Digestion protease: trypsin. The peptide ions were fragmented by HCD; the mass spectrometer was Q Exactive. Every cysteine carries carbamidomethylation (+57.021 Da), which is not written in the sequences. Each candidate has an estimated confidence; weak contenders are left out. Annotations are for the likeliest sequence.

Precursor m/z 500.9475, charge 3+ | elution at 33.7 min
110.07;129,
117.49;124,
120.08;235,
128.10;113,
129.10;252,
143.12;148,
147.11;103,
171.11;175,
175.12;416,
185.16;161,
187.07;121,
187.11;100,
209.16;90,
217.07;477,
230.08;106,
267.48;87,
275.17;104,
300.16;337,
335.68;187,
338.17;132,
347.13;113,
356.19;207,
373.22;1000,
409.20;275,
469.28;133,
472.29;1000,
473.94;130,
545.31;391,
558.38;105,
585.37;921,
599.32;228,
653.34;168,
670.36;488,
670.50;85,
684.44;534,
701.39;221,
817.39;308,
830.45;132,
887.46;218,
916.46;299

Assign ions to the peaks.
175.12 [y1 +R], 373.22 [y3 +PT], 187.11 [y3(2+)], 472.29 [y4 +V], 585.37 [y5 +I], 684.44 [y6 +V], 599.32 [b5], 300.16 [b5(2+)], 670.36 [b6 +A], 335.68 [b6(2+)], 817.39 [b7 +M[Oxidation]], 409.20 [b7(2+)], 916.46 [b8 +V], 356.19 [y3-NH3], 653.34 [b6-NH3], 230.08 [int(DN)]

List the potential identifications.
KDNIQAM[Oxidation]VIVPTR (99%)

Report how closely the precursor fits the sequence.
The expected m/z is 500.9449, making the error +5.1 ppm.